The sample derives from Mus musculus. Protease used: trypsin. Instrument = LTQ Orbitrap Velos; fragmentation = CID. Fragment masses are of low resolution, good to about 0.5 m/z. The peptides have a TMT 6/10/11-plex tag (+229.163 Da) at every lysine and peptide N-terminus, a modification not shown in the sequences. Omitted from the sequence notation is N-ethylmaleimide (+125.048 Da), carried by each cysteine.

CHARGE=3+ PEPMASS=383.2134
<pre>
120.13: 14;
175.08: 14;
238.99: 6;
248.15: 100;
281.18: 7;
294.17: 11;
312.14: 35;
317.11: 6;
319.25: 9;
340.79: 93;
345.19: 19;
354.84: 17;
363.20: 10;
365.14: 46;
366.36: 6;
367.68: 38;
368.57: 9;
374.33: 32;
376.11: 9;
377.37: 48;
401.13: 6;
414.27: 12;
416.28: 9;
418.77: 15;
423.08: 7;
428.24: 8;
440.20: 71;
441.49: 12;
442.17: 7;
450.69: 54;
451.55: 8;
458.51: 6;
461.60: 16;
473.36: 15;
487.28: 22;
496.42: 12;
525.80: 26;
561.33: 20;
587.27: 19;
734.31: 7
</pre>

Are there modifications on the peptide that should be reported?
No, there is none to report.

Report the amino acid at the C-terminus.
Arginine, R.

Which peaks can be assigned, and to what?
y1	175.08
y2	312.14
y3	440.20
y4	587.27
y5	734.31
y5++	367.68
b2	414.27
b3	561.33
b3++	281.18
b4++	354.84
b5++	418.77
b6++	487.28
y4++ or y2-H2O	294.17
parent-H2O+++	377.37
F immonium	120.13

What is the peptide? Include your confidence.
PSFFQHR
Conf.: 0.99

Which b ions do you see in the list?
b2, b3, b4, b5 and b6.

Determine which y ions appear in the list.
y1, y2, y3, y4 and y5.

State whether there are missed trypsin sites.
None.

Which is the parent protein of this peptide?
Transmembrane 9 superfamily member 3 (Tm9sf3, Q9ET30), residues 212 to 218.